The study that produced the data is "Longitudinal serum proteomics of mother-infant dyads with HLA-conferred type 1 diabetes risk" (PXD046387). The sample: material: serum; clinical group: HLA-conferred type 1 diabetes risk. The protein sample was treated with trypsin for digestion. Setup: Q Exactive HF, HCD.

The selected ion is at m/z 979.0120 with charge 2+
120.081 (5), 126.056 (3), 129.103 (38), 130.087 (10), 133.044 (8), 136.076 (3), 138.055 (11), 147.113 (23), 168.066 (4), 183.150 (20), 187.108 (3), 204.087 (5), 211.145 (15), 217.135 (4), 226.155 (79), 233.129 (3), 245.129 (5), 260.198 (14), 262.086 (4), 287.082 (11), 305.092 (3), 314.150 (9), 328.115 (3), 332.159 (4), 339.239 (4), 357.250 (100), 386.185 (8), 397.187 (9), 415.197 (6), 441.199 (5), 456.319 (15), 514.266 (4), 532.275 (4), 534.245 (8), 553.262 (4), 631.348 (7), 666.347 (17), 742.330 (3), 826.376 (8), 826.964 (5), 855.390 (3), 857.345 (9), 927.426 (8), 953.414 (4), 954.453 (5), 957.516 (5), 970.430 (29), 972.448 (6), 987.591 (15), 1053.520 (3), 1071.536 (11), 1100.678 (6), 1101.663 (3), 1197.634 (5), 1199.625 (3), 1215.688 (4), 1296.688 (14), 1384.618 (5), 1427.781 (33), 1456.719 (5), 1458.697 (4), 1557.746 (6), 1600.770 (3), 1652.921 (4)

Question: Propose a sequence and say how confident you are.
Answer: [+43.0058]-TC[+57.0215]PKPDDLPFSTVVPLK
Confidence in the match: 85%
Other contenders: anything else, 15%

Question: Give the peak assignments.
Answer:
| m/z | ion |
|---|---|
| 120.081 | imm(F) |
| 129.103 | y1-18 |
| 130.087 | y1-17 |
| 133.044 | imm(C(cam)) |
| 147.113 | y1 |
| 183.150 | int(LP-28) |
| 211.145 | int(LP) |
| 217.135 | int(PF-28) |
| 226.155 | int(PK) |
| 245.129 | int(PF) |
| 260.198 | y2 |
| 287.082 | b2-18 |
| 305.092 | b2 |
| 314.150 | int(PFS-18) |
| 328.115 | int(PDD) |
| 332.159 | int(PFS) |
| 339.239 | y3-18 |
| 357.250 | y3 |
| 386.185 | int(C[+57.0215]PK) |
| 441.199 | int(PDDL) |
| 456.319 | y4 |
| 532.275 | int(PFSTV) |
| 534.245 | b9^2 |
| 553.262 | int(PKPDD) |
| 631.348 | int(PFSTVV) |
| 666.347 | int(PKPDDL) |
| 826.964 | y15^2 |
| 857.345 | b7 |
| 953.414 | b8-17 |
| 970.430 | b8 |
| 987.591 | y9 |
| 1100.678 | y10 |
| 1215.688 | y11 |
| 1384.618 | b12-18 |
| 1427.781 | y13 |
| 1600.770 | b14 |
| 1652.921 | y15 |

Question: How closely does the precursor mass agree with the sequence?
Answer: Computed m/z 979.0086, giving +3.5 ppm error.